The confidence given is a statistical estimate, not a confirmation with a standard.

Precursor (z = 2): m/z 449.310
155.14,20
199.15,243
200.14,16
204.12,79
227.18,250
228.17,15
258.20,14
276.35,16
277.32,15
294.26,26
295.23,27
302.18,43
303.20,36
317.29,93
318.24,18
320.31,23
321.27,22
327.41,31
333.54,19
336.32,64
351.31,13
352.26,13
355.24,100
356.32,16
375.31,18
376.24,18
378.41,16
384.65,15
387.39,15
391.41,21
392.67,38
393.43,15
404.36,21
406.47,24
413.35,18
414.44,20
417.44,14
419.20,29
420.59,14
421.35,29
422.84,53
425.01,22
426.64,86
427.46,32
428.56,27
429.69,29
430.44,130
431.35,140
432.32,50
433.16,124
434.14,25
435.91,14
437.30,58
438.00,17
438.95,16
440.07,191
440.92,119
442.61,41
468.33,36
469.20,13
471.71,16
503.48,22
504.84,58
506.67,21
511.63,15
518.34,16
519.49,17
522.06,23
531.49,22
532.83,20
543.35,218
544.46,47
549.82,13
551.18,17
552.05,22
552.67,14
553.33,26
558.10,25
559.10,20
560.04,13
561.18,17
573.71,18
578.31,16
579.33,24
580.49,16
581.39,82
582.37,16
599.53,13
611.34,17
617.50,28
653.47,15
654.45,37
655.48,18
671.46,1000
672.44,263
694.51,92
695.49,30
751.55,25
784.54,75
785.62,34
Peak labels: 430.44 [y4], 543.35 [y5 +L], 671.46 [y6 +K], 784.54 [y7 +L], 227.18 [b2 +LL], 355.24 [b3 +K], 468.33 [b4 +L], 751.55 [b7 +VSP], 199.15 [a2], 440.07 [precursor-H2O 2+], 356.32 [b3 isotope], 469.20 [b4 isotope], 544.46 [y5 isotope], 672.44 [y6 isotope], 785.62 [y7 isotope]
Assignment: LLKLVSPK - 95%
Mods: none | Formula: C43H80N10O10 | Theoretical neutral mass: 896.6059 Da | Matched intensity: 50% | Bonds covered: 5 of 7 | Taxon: Magallana gigas

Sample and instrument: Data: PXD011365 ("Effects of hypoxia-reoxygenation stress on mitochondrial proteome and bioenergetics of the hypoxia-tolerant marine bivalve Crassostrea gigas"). The sample material stems from Magallana gigas. The sample: material: gill mitochondria; extract: phosphoprotein-enriched mitochondrial proteins. The digest was prepared with trypsin. Ion dissociation was performed by CID. Fragment masses are of low resolution, good to about 0.5 m/z.